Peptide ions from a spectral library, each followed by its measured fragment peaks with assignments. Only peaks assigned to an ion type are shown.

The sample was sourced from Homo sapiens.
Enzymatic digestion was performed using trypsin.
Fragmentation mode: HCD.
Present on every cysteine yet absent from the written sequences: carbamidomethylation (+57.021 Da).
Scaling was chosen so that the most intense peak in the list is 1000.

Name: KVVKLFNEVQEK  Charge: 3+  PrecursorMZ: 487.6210
72.081 : 238 = immonium V / 74.061 : 16 = y1++ / 84.045 : 111 = immonium E-H2O / 84.081 : 1000 = immonium K-NH3
86.097 : 395 = immonium L/I / 87.056 : 17 = immonium N / 101.071 : 66 = immonium Q / 101.108 : 43 = a1
102.055 : 107 = immonium E / 120.081 : 200 = immonium F / 129.102 : 817 = y1-H2O / 130.086 : 95 = y1-NH3
147.113 : 135 = y1 / 171.149 : 73 = int. VV-CO / 199.143 : 36 = int. VV / 211.144 : 52 = b2-NH3
216.098 : 15 = int. NE-CO / 228.135 : 34 = int. VQ / 228.170 : 76 = b2 / 244.093 : 30 = int. NE
258.108 : 28 = int. QE / 258.145 : 57 = y2-H2O / 276.156 : 64 = y2 / 310.211 : 19 = b3-NH3
327.240 : 38 = b3 / 341.256 : 15 = int. VKL / 343.162 : 14 = int. NEV / 357.176 : 17 = int. EVQ
386.203 : 47 = y3-H2O / 387.187 : 53 = y3-NH3 / 404.214 : 55 = y3 / 440.322 : 26 = int. VVKL
455.335 : 17 = b4 / 471.277 : 20 = b8-NH3++ / 479.796 : 23 = b8++ / 481.945 : 309 = precursor-NH3+++
503.283 : 93 = y4 / 567.812 : 140 = y9++ / 608.836 : 15 = y10-NH3++ / 617.346 : 104 = y10++
632.329 : 62 = y5 / 658.372 : 20 = y11-NH3++ / 666.879 : 91 = y11++ / 746.364 : 80 = y6
893.437 : 41 = y7 / 1006.526 : 28 = y8
Chance of being right: 99%